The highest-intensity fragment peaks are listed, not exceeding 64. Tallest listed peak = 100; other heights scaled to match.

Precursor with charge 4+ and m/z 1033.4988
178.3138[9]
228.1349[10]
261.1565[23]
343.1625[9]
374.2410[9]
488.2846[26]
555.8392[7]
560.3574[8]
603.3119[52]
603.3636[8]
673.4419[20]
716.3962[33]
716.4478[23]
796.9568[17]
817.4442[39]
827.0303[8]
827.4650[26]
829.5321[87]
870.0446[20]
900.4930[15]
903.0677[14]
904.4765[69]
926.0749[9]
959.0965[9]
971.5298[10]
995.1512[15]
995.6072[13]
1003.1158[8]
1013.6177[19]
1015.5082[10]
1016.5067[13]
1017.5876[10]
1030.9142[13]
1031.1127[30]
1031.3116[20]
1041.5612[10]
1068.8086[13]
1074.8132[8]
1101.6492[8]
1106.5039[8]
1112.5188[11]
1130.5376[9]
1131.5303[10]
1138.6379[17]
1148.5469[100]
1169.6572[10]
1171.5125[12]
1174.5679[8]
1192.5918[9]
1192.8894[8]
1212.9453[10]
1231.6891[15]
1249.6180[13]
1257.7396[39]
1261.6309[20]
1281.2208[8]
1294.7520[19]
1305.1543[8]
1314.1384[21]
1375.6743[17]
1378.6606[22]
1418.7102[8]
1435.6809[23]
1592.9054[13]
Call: GVPVLHLIPSPFPEVWHTM[+15.9949]DDNEENLDESTIDNLNK
Match confidence: confident, 98%
Mods: oxidation on M19; Calculated mass: 4129.9579 Da; Matched intensity: 65%; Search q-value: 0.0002; Protein: Glutaminyl-peptide cyclotransferase (QPCT, Q16769); Location: 314-349; Species: Homo sapiens
Fragment annotation:
| m/z | ion |
|---|---|
| 228.1349 | internal NL |
| 261.1565 | y2 |
| 343.1625 | internal NLD |
| 374.2410 | y3 |
| 488.2846 | y4 |
| 555.8392 | b11^2 |
| 560.3574 | internal PVLHL |
| 603.3119 | y5 |
| 603.3636 | b6 |
| 673.4419 | internal PVLHLI |
| 716.3962 | y6 |
| 716.4478 | b7 |
| 817.4442 | y7 |
| 829.5321 | b8 |
| 904.4765 | y8 |
| 995.1512 | b26^3 |
| 995.6072 | b10-H2O |
| 1013.6177 | b10 |
| 1015.5082 | y9-H2O |
| 1016.5067 | y9-H2O isotope |
| 1130.5376 | y10-H2O |
| 1131.5303 | y10-NH3 |
| 1148.5469 | y10 |
| 1192.5918 | b21^2 |
| 1249.6180 | b22^2 |
| 1257.7396 | b12 |
| 1261.6309 | y11 |
| 1314.1384 | b23^2 |
| 1375.6743 | y12 |
| 1378.6606 | b24^2 |
| 1435.6809 | b25^2 |

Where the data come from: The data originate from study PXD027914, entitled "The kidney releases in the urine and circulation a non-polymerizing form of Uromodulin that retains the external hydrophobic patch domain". Organism(s): Homo sapiens. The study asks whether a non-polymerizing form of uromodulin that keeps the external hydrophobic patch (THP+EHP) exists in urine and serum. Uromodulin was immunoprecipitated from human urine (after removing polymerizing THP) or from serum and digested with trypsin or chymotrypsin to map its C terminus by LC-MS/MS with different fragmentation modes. The enzyme used for digestion was trypsin. Fragment ions were generated by HCD.